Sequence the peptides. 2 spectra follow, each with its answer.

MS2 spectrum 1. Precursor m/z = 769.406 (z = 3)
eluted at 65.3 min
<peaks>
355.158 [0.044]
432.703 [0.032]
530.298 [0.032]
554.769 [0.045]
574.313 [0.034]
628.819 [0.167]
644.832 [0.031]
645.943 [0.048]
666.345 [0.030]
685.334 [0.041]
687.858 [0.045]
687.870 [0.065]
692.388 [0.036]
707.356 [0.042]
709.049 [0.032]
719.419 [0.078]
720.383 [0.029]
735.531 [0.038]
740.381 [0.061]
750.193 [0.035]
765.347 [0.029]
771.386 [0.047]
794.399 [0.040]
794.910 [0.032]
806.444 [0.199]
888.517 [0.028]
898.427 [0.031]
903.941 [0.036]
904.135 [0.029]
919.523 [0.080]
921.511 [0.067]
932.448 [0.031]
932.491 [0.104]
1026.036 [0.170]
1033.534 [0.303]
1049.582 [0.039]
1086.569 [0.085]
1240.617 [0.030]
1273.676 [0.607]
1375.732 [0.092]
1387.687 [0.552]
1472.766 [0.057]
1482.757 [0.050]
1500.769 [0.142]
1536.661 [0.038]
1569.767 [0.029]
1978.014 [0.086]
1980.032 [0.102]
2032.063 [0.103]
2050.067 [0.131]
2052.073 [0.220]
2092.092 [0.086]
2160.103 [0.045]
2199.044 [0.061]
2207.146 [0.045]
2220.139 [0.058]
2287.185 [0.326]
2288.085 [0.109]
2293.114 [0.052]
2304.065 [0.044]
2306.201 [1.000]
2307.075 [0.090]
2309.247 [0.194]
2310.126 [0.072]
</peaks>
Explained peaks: y6 at 719.419; y7 +S at 806.444; y8 +I at 919.523; y11 +PQE at 1273.676; y12^2+ +T at 687.870; y18 at 2092.092; y19 +D at 2207.146; b8 at 932.491; b9 +T at 1033.534; b12 +PQE at 1387.687; b13 +I at 1500.769; b14^2+ +S at 794.399; b18 at 2032.063; b19 +Q at 2160.103; y11-NH3^2+ at 628.819; b11-H2O at 1240.617; b12-H2O^2+ at 685.334; b13-H2O at 1482.757; b14-H2O at 1569.767; a13 at 1472.766; parent at 2306.201
Peptide candidates:
  VDIDGRLYTPQEISAM[Oxidation]ILQK | high, 90%

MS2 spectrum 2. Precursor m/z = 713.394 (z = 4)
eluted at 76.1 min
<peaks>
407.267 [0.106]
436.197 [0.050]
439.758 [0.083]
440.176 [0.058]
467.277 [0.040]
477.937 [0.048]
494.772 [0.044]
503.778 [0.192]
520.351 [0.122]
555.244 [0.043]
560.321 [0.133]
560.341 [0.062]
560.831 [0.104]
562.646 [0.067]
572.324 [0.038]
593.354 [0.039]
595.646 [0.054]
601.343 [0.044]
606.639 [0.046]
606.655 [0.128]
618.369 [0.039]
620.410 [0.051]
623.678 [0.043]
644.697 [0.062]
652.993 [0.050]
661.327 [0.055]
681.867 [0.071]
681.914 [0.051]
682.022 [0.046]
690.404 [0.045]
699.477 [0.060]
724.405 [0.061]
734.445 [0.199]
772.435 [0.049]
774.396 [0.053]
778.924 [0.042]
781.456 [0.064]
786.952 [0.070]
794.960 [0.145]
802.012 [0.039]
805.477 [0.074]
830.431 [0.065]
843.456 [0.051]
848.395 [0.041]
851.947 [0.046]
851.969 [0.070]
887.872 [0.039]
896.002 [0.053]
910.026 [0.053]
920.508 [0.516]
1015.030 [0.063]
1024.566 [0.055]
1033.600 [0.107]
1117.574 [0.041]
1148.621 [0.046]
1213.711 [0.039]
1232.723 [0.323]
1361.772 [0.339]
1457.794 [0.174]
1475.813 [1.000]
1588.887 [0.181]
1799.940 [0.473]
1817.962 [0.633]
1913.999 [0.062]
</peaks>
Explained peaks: y3 +FIK at 407.267; y4 +I at 520.351; y6 +DV at 734.445; y7 +A at 805.477; y8 +D at 920.508; y9 +L at 1033.600; y10 +D at 1148.621; y22^3+ at 774.396; b8^2+ at 439.758; b10^2+ +GA at 503.778; b11^2+ +L at 560.321; b12 +I at 1232.723; b13 +E at 1361.772; b14 +N at 1475.813; b15 +L at 1588.887; b15^2+ at 794.960; b16^2+ +N at 851.969; b17 +D at 1817.962; b17^3+ at 606.655; b7-NH3 at 724.405; b10-H2O^2+ at 494.772; b14-H2O at 1457.794; b16-NH3^2+ at 843.456; b17-H2O at 1799.940; b18-NH3 at 1913.999; b19-NH3^2+ at 1015.030
Peptide candidates:
  LLFRPGGHGALIENLNDLDADVIFIK | very high, 99%

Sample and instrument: The peptides result from digestion with trypsin. Instrument | timsTOF Pro.